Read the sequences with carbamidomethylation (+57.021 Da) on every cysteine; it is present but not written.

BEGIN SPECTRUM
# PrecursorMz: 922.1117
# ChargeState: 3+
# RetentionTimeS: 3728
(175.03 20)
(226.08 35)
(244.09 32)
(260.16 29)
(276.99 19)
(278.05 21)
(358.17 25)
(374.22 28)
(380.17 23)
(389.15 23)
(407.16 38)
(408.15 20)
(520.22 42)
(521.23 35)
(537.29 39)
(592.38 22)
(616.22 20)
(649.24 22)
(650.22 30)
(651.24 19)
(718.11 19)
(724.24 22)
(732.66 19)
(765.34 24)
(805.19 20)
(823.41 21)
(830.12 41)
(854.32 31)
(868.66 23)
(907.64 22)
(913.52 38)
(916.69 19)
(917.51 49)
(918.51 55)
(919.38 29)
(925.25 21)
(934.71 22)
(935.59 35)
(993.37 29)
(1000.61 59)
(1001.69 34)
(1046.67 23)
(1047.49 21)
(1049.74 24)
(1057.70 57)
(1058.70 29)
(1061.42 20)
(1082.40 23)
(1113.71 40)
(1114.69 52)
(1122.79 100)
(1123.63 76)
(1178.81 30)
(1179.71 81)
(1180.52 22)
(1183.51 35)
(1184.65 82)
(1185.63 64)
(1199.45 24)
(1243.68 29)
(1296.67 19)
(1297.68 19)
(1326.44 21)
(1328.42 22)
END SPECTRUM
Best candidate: YDKIEDMAM(+15.99)MTHLHEPGVLYNLK
Match confidence: 45%
Not ruled out: YDKIEDM(+15.99)AMMTHLHEPGVLYNLK (25%); YDKIEDMAMMTHLHEP(+15.99)GVLYNLK (15%); YDKIEDMAMM(+15.99)THLHEPGVLYNLK (10%)
The fragments leave the site open.
Protein's organism: Homo sapiens
Annotated peaks, taking the likeliest candidate: {"y2": 260.16, "y3": 374.22, "y4": 537.29, "y5": 650.22, "y16++": 935.59, "y19++": 1122.79, "y20++": 1179.71, "y21++": 1243.68, "b3": 407.16, "b4": 520.22, "b5": 649.24, "b19++": 1114.69, "b3-H2O": 389.15}

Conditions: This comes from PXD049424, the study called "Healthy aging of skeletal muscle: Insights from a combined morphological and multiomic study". The specimen is from Homo sapiens. The sample: material: skeletal muscle biopsy; clinical group: healthy (no neuromuscular disorder); extract: whole tissue protein lysate, tryptic digest. Cleavage enzyme: trypsin. Fragmentation by HCD; spectra measured on Orbitrap Fusion Lumos. MS2 resolution: low (0.5 m/z tolerance).